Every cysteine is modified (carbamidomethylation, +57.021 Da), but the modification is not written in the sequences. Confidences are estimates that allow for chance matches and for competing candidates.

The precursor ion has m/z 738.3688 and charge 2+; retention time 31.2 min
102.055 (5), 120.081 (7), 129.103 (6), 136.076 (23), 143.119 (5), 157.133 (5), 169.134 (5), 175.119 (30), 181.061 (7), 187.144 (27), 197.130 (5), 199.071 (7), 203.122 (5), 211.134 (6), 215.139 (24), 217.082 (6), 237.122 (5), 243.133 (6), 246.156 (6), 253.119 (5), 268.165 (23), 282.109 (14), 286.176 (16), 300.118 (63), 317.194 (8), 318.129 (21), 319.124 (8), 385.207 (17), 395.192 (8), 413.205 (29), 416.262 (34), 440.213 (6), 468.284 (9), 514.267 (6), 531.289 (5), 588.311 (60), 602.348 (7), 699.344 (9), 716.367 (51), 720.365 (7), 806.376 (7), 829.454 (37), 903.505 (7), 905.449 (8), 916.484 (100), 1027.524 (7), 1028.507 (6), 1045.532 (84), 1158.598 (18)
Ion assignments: y1 +R 175.119 | y2 +A 246.156 | y3 +A 317.194 | y4 +V 416.262 | y5 +D 531.289 | y6 +G 588.311 | y7 +Q 716.367 | y8 +L 829.454 | y9 +S 916.484 | y10 +E 1045.532 | b2 +ES 217.082 | b3 +T 318.129 | y5-NH3 514.267 | y7-NH3 699.344 | y10-H2O 1027.524 | y10-NH3 1028.507 | b2-H2O 199.071 | b3-H2O 300.118 | b4-H2O 413.205 | a1 102.055 | int TI-CO 187.144 | int TI-H2O 197.130 | int TI 215.139 | int IE 243.133
Best match: ESTIESLQGDVAAR 99%
Mods: none
Calculated monoisotopic mass: 1474.7264 Da
Intensity explained: 73%
Bonds covered: 12 of 13
Source protein: Adventurous-gliding motility protein Z (aglZ, Q1D823)
Taxon: Myxococcus xanthus
Observed mass: 1474.723 Da

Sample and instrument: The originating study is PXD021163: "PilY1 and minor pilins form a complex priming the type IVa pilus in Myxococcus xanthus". Origin (species): Myxococcus xanthus DK 1622. The protease used was trypsin. The data come from Q Exactive.